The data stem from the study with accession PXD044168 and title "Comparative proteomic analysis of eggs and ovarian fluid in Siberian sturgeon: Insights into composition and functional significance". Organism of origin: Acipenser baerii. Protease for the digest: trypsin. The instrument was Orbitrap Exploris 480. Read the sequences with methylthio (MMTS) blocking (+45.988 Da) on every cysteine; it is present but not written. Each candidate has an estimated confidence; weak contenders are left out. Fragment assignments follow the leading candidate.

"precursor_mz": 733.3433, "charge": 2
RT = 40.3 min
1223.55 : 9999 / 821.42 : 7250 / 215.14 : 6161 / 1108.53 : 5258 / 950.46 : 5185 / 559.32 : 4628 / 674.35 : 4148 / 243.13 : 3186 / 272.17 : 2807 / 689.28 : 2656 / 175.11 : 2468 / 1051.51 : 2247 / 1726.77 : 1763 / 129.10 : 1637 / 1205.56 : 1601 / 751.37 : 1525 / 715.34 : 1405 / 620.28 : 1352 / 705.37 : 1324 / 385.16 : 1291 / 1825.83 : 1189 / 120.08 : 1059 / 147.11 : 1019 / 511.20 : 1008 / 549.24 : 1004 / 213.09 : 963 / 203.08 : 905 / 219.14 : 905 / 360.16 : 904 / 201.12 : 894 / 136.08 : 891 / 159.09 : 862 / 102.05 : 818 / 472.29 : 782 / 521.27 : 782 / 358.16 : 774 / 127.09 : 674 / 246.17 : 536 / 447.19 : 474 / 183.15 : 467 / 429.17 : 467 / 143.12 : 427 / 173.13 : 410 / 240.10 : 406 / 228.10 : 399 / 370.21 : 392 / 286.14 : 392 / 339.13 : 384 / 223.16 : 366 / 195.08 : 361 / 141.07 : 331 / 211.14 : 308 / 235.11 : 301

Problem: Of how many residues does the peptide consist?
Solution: 13 residues.

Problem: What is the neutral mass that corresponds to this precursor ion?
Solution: A neutral mass of 1464.672 Da follows from (m/z − 1.00728) × 2.

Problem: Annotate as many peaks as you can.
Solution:
ion	m/z
y2	272.17
y4	472.29
y5	559.32
y6	674.35
y7	821.42
y8	950.46
y9	1051.51
y10	1108.53
y11	1223.55
b2	243.13
b3	358.16
y11-18	1205.56
a2	215.14
int. SL-28	173.13
int. LP-28	183.15
int. SL	201.12
int. LP	211.14
immonium E	102.05
immonium F	120.08

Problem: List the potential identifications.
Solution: LEDGTEFDSSLPR (prob. 99%)

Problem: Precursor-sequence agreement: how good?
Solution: Theoretical m/z 733.3439; mass error -0.8 ppm.

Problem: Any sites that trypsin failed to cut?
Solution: No, none.